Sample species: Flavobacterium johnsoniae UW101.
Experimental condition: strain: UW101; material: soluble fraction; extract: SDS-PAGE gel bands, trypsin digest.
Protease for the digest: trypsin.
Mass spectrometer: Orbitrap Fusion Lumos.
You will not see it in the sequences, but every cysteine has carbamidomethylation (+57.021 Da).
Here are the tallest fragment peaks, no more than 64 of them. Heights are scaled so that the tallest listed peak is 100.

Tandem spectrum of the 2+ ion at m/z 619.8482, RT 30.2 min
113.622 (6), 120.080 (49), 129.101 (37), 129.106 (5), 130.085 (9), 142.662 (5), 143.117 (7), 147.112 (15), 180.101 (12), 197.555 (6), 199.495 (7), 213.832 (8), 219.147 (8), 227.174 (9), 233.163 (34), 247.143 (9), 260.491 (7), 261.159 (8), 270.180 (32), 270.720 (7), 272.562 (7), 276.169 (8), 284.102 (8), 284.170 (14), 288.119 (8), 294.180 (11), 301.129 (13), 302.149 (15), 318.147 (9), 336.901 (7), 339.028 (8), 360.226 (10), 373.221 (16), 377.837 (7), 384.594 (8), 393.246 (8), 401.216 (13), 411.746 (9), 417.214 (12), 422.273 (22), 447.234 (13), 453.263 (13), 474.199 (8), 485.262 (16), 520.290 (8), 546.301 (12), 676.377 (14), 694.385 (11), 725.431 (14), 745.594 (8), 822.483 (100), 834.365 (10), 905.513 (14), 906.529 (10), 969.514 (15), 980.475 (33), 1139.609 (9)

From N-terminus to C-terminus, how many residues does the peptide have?
Length: 11 residues.

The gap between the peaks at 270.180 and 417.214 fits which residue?
It works out to 147.034, which fits methionine (M) with oxidation (residue mass 147.035).

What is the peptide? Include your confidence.
VGIM[Oxidation]PGFVFKK (confidence 98%)

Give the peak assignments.
Imm-F 120.080; a2 129.101; y1-NH3 130.085; y1 147.112; internal FV-CO 219.147; internal FV 247.143; b3 270.180; internal FK 276.169; internal PGF 302.149; internal GIM[Oxidation] 318.147; internal PGFV 401.216; y7++ 411.746; b4 417.214; y3 422.273; y8-CH4SO++ 453.263; y8++ 485.262; internal PGFVFK 676.377; y6 725.431; y7 822.483; y8-CH4SO 905.513; y8 969.514